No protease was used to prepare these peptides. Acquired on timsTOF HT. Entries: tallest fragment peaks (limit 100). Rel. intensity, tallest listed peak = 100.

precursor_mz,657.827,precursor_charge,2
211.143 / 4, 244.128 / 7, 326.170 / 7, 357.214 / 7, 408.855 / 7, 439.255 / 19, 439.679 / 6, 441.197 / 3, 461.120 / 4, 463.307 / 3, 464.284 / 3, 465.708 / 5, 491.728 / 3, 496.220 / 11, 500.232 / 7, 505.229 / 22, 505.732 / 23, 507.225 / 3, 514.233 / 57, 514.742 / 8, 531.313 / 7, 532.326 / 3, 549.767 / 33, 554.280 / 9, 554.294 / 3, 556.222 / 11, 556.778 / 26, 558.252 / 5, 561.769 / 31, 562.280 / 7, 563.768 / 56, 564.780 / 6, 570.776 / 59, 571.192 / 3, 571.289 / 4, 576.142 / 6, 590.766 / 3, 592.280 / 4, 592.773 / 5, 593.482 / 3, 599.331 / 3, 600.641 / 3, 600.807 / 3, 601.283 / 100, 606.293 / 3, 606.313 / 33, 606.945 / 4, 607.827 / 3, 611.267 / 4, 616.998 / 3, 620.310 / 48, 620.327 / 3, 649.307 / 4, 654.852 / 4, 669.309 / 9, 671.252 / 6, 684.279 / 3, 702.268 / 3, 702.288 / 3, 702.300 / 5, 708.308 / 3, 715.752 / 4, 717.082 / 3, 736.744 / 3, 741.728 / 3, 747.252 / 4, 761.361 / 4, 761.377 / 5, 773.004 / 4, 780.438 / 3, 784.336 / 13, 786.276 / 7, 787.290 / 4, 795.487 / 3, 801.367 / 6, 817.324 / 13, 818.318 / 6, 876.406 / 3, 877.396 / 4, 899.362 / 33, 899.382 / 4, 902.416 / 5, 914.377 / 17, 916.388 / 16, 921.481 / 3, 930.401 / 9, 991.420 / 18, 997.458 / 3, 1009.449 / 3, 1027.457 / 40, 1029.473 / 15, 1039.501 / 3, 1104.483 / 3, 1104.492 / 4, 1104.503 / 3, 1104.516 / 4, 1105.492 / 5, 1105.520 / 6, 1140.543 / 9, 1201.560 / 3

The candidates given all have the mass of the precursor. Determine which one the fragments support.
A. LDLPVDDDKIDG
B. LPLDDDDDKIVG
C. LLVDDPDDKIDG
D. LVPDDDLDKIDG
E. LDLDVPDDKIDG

B (LPLDDDDDKIVG).

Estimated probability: 99%
Annotated peaks: y11++ = 601.28, b10++ = 570.78, b9++ = 514.23, b11++ = 620.31, b9 = 1027.46, b8 = 899.36, b10-H2O++ = 561.77, b9-H2O++ 13C = 505.73, b9-H2O++ = 505.23, b4 = 439.26, y9 = 991.42, b7 = 784.34, internal-PLDDD = 556.22, y9++ = 496.22, b6 = 669.31, b5 = 554.28, b10 = 1140.54, internal-DKI = 357.21, internal-PLD = 326.17, internal-DK = 244.13, y5 = 531.31, internal-PLDDDD = 671.25, y11-NH3++ = 592.77, y11-H2O++ = 592.28, prec-NH3++ = 649.31, y7 = 761.36, b2 = 211.14, y10 = 1104.50, y11 = 1201.56, b9-H2O = 1009.45, internal-PLDD = 441.20